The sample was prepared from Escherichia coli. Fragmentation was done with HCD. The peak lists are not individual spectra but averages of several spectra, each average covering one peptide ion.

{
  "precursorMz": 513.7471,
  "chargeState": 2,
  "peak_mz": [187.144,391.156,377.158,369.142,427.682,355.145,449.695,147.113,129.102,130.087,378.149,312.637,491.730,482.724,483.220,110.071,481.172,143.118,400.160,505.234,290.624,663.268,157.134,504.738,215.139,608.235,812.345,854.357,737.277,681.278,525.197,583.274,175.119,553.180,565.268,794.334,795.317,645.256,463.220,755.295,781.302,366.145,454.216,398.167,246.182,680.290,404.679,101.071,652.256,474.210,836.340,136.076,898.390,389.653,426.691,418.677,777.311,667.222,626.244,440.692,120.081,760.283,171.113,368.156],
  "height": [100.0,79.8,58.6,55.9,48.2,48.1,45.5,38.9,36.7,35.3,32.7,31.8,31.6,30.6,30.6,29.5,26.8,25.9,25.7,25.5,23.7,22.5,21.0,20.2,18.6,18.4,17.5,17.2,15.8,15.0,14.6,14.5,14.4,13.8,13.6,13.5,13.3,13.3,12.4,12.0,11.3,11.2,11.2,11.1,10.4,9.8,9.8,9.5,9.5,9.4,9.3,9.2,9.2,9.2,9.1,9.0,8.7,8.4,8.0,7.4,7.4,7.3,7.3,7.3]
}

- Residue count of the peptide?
  Number of residues: 9.

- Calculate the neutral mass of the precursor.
  1025.480 Da, from (m/z − 1.00728) × 2.

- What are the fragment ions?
  * 147.113 = y1
* 246.182 = y2
* 583.274 = y5
* 812.345 = y7
* 463.220 = y8^2
* 215.139 = b2
* 781.302 = b7
* 129.102 = y1-18
* 130.087 = y1-17
* 565.268 = y5-18
* 680.290 = y6-18
* 681.278 = y6-17
* 794.334 = y7-18
* 795.317 = y7-17
* 398.167 = y7-17^2
* 454.216 = y8-18^2
* 187.144 = a2
* 504.738 = prec-18^2
* 505.234 = prec-17^2
* 366.145 = int. VE[+37.9559]V

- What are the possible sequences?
  TLNDAVEVK with a potassium ion in place of a proton (+37.956 Da) (unlocalised)
Confidence: confident
Other contenders: -

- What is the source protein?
  Large ribosomal subunit protein uL6 (rplF, P0AG55), residues 36 to 44.

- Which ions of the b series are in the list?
  b2 and b7.

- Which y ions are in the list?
  y1, y2, y5, y7 and y8.

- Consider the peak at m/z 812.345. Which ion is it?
  m/z 812.345 represents y7, namely the last 7 residues (NDAVEVK), charge 1+.